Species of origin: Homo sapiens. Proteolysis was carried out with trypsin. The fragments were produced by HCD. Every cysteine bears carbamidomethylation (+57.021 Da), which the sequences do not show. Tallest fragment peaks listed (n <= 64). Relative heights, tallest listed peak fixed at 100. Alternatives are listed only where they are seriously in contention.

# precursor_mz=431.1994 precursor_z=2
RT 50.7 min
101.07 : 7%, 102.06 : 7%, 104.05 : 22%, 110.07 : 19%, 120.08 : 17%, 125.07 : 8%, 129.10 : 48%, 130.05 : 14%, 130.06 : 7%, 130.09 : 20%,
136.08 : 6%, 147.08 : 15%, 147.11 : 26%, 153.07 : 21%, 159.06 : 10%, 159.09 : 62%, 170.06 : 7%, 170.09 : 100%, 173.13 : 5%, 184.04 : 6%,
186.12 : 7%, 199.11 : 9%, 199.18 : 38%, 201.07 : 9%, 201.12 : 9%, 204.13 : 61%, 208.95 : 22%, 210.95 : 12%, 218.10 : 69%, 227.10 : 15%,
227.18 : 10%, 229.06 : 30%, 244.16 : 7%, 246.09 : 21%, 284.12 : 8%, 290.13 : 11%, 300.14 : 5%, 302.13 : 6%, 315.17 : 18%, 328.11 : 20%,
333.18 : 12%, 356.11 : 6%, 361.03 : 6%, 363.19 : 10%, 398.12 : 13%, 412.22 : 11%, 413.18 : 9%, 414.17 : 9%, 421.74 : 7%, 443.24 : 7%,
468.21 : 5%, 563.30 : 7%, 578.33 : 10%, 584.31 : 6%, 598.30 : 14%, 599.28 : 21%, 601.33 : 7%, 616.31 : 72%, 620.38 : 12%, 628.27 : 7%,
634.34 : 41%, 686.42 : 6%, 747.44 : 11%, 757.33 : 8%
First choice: NMWPEGK
Confidence: 95%
Chemical formula: C38H56N10O11S
Theoretical neutral mass: 860.3851 Da
Explained intensity: 50%
Bonds covered: 4 of 6
Protein: Unconventional myosin-Id (MYO1D, O94832)
Location: 545-551
Order taken from the database: N1-M2, W3-P4
Peak identities:
mz,ion
102.06,Imm-E
104.05,Imm-M
129.10,y1-H2O+
130.09,y1-NH3+
147.11,y1+
159.09,Imm-W
186.12,y2-H2O+
199.11,int PE-CO
204.13,y2+
218.10,a2+
227.10,int PE
229.06,b2-NH3+
246.09,b2+
284.12,int PEG
300.14,y5-NH3++
315.17,y3-H2O+
333.18,y3+
412.22,y4-H2O+
413.18,int WPE
598.30,y5-H2O+
599.28,y5-NH3+
616.31,y5+